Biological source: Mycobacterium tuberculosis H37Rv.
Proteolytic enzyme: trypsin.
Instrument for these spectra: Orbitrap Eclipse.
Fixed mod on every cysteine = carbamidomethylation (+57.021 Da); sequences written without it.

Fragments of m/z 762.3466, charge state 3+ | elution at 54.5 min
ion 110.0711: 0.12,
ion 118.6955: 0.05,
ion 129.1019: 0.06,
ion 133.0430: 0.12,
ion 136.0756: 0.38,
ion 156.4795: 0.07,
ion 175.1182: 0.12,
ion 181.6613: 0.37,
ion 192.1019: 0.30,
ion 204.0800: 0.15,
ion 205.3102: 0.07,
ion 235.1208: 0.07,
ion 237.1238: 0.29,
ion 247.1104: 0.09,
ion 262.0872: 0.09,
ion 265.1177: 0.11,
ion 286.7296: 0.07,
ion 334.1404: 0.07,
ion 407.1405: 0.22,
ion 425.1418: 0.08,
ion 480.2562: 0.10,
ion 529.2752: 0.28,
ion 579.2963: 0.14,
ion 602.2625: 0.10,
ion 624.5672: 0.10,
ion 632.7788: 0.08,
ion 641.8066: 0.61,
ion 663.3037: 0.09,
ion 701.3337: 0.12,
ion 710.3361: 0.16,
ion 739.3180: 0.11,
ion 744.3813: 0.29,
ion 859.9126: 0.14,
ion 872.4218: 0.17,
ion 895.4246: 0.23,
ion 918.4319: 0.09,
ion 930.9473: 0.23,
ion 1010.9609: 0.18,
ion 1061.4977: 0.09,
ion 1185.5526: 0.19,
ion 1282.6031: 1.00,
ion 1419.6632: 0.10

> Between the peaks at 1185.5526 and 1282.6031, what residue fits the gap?
The spacing of 97.0505 matches proline (P), whose residue mass is 97.0528.

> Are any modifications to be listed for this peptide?
None.

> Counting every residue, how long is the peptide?
The peptide is 21 residues long.

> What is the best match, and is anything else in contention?
  YTCAADLAHPPTDQNTPAEGR | secure

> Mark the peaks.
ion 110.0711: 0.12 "imm(H)",
ion 118.6955: 0.05 "n/a",
ion 129.1019: 0.06 "n/a",
ion 133.0430: 0.12 "imm(C(cam))",
ion 136.0756: 0.38 "imm(Y)",
ion 156.4795: 0.07 "n/a",
ion 175.1182: 0.12 "y1",
ion 181.6613: 0.37 "n/a",
ion 192.1019: 0.30 "n/a",
ion 204.0800: 0.15 "n/a",
ion 205.3102: 0.07 "n/a",
ion 235.1208: 0.07 "int(HP)",
ion 237.1238: 0.29 "a2",
ion 247.1104: 0.09 "b2-H2O",
ion 262.0872: 0.09 "int(TC)",
ion 265.1177: 0.11 "b2",
ion 286.7296: 0.07 "n/a",
ion 334.1404: 0.07 "n/a",
ion 407.1405: 0.22 "b3-H2O",
ion 425.1418: 0.08 "n/a",
ion 480.2562: 0.10 "n/a",
ion 529.2752: 0.28 "y5",
ion 579.2963: 0.14 "n/a",
ion 602.2625: 0.10 "n/a",
ion 624.5672: 0.10 "n/a",
ion 632.7788: 0.08 "n/a",
ion 641.8066: 0.61 "y12++",
ion 663.3037: 0.09 "n/a",
ion 701.3337: 0.12 "y13-H2O++",
ion 710.3361: 0.16 "y13++",
ion 739.3180: 0.11 "n/a",
ion 744.3813: 0.29 "n/a",
ion 859.9126: 0.14 "y16++",
ion 872.4218: 0.17 "y8",
ion 895.4246: 0.23 "y17++",
ion 918.4319: 0.09 "n/a",
ion 930.9473: 0.23 "y18++",
ion 1010.9609: 0.18 "y19++",
ion 1061.4977: 0.09 "y20++",
ion 1185.5526: 0.19 "y11",
ion 1282.6031: 1.00 "y12",
ion 1419.6632: 0.10 "y13"

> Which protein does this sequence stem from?
Probable dehydrogenase/reductase (Rv0303, O07230), residues 154 to 174.

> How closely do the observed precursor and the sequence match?
The calculated m/z is 762.3466, so the error is 0.0 ppm.

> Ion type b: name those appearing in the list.
b2.

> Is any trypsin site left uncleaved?
No site was missed.